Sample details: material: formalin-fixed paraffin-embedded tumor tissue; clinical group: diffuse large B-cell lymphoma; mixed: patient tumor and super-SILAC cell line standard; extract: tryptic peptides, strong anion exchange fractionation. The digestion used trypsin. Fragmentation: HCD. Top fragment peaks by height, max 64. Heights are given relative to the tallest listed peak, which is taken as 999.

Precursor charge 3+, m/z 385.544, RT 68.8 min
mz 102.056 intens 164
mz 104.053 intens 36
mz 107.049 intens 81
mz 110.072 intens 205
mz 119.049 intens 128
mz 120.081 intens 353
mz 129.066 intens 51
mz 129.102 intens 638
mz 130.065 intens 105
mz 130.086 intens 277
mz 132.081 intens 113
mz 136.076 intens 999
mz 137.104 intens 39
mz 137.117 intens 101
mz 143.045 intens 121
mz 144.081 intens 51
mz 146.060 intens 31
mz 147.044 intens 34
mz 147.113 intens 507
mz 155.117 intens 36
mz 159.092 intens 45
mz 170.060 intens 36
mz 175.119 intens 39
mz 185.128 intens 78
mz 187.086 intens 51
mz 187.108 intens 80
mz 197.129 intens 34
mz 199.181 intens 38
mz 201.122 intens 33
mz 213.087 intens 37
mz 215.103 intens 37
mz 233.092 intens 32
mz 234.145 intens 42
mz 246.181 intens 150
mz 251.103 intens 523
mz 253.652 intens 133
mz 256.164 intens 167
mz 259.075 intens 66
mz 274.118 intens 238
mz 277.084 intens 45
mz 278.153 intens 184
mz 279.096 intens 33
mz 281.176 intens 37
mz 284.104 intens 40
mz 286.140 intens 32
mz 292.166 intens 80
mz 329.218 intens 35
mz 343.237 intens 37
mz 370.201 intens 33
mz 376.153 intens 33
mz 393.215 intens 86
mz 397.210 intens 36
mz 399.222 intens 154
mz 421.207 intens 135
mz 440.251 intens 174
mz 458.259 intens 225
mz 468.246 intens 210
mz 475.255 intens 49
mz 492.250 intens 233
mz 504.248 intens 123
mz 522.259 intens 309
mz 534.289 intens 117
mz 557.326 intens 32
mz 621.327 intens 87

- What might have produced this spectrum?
  YKELVEM(+15.99)VK, 0.99

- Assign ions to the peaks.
  - 102.056: E immonium
- 104.053: M immonium
- 129.102: y1-H2O
- 130.086: y1-NH3
- 136.076: Y immonium
- 147.113: y1
- 246.181: y2
- 292.166: b2
- 329.218: y3-CH4SO
- 376.153: int(VEM(+15.99))
- 393.215: y3
- 421.207: b3
- 458.259: y4-CH4SO
- 504.248: y4-H2O
- 522.259: y4
- 534.289: b4
- 557.326: y5-CH4SO
- 621.327: y5

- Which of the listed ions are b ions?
  b2, b3 and b4.